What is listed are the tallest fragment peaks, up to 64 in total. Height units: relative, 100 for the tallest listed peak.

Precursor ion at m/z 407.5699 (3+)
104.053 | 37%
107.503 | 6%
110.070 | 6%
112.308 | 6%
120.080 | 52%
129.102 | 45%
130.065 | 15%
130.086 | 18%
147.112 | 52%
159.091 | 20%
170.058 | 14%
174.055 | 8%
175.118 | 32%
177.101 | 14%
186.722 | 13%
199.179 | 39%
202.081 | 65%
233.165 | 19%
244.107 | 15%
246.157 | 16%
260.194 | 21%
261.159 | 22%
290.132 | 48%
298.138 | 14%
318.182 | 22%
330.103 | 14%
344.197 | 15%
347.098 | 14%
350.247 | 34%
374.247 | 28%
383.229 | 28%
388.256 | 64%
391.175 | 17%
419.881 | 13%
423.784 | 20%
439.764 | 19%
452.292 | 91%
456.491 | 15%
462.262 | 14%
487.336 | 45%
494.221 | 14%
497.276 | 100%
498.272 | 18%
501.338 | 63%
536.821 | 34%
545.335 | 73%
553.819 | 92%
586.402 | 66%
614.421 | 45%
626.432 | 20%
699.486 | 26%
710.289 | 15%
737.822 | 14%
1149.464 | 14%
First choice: MWGFLVLKAR [secure, 99%]
Calculated monoisotopic mass: 1219.6900 Da | Cleavages seen: 9 of 9 | Precursor neutral mass: 1219.688 Da
Annotated peaks:
104.053 | 37% "M immonium"
107.503 | 6% "n/a"
110.070 | 6% "n/a"
112.308 | 6% "n/a"
120.080 | 52% "F immonium"
129.102 | 45% "n/a"
130.065 | 15% "n/a"
130.086 | 18% "n/a"
147.112 | 52% "n/a"
159.091 | 20% "W immonium"
170.058 | 14% "n/a"
174.055 | 8% "n/a"
175.118 | 32% "y(1)"
177.101 | 14% "n/a"
186.722 | 13% "n/a"
199.179 | 39% "n/a"
202.081 | 65% "n/a"
233.165 | 19% "n/a"
244.107 | 15% "n/a"
246.157 | 16% "y(2)"
260.194 | 21% "n/a"
261.159 | 22% "n/a"
290.132 | 48% "a(2)"
298.138 | 14% "n/a"
318.182 | 22% "int. GFL"
330.103 | 14% "n/a"
344.197 | 15% "n/a"
347.098 | 14% "n/a"
350.247 | 34% "y(6)++"
374.247 | 28% "y(3)"
383.229 | 28% "n/a"
388.256 | 64% "n/a"
391.175 | 17% "int. WGF"
419.881 | 13% "n/a"
423.784 | 20% "y(7)++"
439.764 | 19% "n/a"
452.292 | 91% "y(8)++"
456.491 | 15% "n/a"
462.262 | 14% "n/a"
487.336 | 45% "y(4)"
494.221 | 14% "n/a"
497.276 | 100% "n/a"
498.272 | 18% "n/a"
501.338 | 63% "n/a"
536.821 | 34% "y(9)-NH3++"
545.335 | 73% "y(9)++"
553.819 | 92% "n/a"
586.402 | 66% "y(5)"
614.421 | 45% "n/a"
626.432 | 20% "n/a"
699.486 | 26% "y(6)"
710.289 | 15% "n/a"
737.822 | 14% "n/a"
1149.464 | 14% "n/a"

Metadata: The sample: run type: standard. Fragmentation was done with HCD. These are synthetic peptides, not a digest.